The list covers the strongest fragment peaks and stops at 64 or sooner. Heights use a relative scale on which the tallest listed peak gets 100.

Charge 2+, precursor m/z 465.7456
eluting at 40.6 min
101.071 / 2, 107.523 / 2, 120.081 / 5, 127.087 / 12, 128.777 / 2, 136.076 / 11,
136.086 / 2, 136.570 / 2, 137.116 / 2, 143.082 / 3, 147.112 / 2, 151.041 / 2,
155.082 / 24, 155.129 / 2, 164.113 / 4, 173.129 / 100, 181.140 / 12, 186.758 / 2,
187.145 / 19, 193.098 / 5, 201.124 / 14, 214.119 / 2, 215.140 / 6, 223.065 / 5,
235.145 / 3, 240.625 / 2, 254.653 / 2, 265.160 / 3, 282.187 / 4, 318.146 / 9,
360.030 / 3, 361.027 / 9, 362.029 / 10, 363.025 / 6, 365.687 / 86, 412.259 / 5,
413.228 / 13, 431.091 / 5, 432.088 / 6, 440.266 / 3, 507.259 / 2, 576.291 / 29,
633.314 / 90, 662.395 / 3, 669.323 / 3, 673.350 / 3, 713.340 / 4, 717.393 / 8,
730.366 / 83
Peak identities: y1 +R[+6.0201] at 181.140, y2 +T at 282.187, y3 +M at 413.228, y4 +Y at 576.291, y5 +G at 633.314, y6 +P at 730.366, y6++ at 365.687, b2 +SL at 201.124, y1-NH3 at 164.113, y2-NH3 at 265.160, y6-NH3 at 713.340, a2 at 173.129, int. PG-CO at 127.087, int. PG at 155.082, int. PGY at 318.146, imm Y at 136.076
Candidates, best first:
1. SLPGYMTR[+6.0201] (99%)
Error: +3.3 ppm
Cleavages seen: 6 of 7
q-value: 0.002
Stretches of unproven order: S1-L2

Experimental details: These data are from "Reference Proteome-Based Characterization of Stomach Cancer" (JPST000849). Origin (species): Homo sapiens. Recorded for this sample: strain: MKN-74; material: cells; health: stomach cancer; fraction: fraction 7. The peptides come from proteins digested with trypsin. Mass spectrometer Q Exactive, fragmentation HCD.